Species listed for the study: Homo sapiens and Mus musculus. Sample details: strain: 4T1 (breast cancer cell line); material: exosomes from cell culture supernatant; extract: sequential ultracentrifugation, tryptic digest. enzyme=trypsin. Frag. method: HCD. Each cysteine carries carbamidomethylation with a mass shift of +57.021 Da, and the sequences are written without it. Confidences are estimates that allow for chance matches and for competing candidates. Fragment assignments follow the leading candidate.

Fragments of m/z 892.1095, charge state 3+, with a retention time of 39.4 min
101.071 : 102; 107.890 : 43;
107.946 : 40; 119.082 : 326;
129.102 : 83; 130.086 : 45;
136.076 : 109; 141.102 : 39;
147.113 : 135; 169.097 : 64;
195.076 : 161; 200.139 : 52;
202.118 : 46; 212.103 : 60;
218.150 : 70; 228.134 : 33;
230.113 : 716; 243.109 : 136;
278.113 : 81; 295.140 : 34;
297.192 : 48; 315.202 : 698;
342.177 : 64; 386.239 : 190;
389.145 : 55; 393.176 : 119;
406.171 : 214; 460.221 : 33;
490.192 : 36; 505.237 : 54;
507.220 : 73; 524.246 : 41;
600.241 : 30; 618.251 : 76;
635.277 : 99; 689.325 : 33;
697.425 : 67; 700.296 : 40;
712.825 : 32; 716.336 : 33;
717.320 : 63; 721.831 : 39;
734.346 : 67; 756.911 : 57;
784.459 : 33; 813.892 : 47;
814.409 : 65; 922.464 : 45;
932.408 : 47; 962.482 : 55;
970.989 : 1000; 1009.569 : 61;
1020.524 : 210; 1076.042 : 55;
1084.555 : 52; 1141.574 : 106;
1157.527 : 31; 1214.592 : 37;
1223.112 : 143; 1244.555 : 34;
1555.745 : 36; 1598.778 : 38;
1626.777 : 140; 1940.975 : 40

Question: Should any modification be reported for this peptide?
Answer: None.

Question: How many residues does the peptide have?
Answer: 24 residues long.

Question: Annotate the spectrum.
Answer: 147.113 -> y1, 218.150 -> y2, 315.202 -> y3, 386.239 -> y4, 697.425 -> y7, 784.459 -> y8, 1009.569 -> y10, 756.911 -> y14++, 922.464 -> y17++, 1940.975 -> y18, 970.989 -> y18++, 1020.524 -> y19++, 1084.555 -> y20++, 1141.574 -> y21++, 1223.112 -> y22++, 230.113 -> b2, 393.176 -> b3, 507.220 -> b4, 635.277 -> b5, 734.346 -> b6, 129.102 -> y1-H2O, 130.086 -> y1-NH3, 200.139 -> y2-H2O, 297.192 -> y3-H2O, 962.482 -> y18-NH3++, 1076.042 -> y20-NH3++, 1214.592 -> y22-NH3++, 212.103 -> b2-H2O, 490.192 -> b4-NH3, 618.251 -> b5-NH3, 716.336 -> b6-H2O, 717.320 -> b6-NH3, 202.118 -> a2, 141.102 -> int AP-CO, 169.097 -> int AP, 228.134 -> int QV, 243.109 -> int NQ, 278.113 -> int YN, 342.177 -> int NQV, 406.171 -> int QYN, 505.237 -> int YNQV, 101.071 -> immonium Q, 136.076 -> immonium Y

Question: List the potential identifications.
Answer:
#1 TQYNQVPSEDFERAPQSPTLAPAK 99%

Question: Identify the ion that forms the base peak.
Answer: m/z 970.989 is assigned as y18++, that is, the last 18 residues (PSEDFERAPQSPTLAPAK), charge 2+.